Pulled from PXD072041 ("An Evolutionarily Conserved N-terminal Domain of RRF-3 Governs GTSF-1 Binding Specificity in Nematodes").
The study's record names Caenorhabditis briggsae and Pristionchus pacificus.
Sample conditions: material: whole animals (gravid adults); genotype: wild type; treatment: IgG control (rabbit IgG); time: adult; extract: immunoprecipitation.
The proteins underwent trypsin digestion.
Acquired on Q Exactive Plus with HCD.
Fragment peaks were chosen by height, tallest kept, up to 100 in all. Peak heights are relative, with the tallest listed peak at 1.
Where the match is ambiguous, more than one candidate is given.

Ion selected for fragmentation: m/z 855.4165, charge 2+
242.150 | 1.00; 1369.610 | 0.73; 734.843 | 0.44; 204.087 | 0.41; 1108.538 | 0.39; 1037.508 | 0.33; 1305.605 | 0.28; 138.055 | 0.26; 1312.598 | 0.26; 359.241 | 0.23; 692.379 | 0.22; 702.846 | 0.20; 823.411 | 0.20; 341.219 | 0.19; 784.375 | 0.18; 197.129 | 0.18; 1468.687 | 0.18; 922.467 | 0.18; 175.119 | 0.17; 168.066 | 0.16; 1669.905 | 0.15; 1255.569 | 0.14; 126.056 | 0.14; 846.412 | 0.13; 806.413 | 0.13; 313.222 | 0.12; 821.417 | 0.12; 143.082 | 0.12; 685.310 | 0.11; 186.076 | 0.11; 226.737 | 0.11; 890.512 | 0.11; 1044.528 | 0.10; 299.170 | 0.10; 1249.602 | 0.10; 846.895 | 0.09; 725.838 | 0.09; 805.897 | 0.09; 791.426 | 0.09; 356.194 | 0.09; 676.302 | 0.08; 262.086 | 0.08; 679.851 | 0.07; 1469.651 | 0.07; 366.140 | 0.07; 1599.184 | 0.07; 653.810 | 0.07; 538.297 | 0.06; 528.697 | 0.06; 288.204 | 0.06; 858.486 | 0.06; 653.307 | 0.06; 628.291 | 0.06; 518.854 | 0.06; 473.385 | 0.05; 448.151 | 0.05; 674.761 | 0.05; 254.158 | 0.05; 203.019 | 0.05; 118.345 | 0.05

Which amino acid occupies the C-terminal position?
It is arginine (R).

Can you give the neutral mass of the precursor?
1708.818 Da [(m/z − 1.00728) × 2].

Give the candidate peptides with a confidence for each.
AAVVGGM[Oxidation]ADTESM[Oxidation]VALR
ID confidence: high

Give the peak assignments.
143.082 (b2), 175.119 (y1), 242.150 (b3), 262.086 (int(GGM[Oxidation])), 288.204 (y2), 313.222 (a4), 341.219 (b4), 359.241 (y3), 538.297 (b7-CH4SO), 628.291 (y11++), 653.307 (y13-CH4SO++), 653.810 (y13-CH4SO++ iso1), 676.302 (y13-H2O++), 685.310 (y13++), 692.379 (y6), 702.846 (y14-CH4SO++), 725.838 (y14-H2O++), 734.843 (y14++), 784.375 (y15++), 821.417 (y7), 846.412 (precursor-H2O++), 846.895 (precursor-NH3++), 922.467 (y8), 1037.508 (y9), 1044.528 (y10-CH4SO), 1108.538 (y10), 1255.569 (y11), 1312.598 (y12), 1369.610 (y13), 1468.687 (y14)

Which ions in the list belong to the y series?
y1, y2, y3, y6, y7, y8, y9, y10, y11, y12, y13, y14 and y15.

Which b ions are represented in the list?
b2, b3 and b4.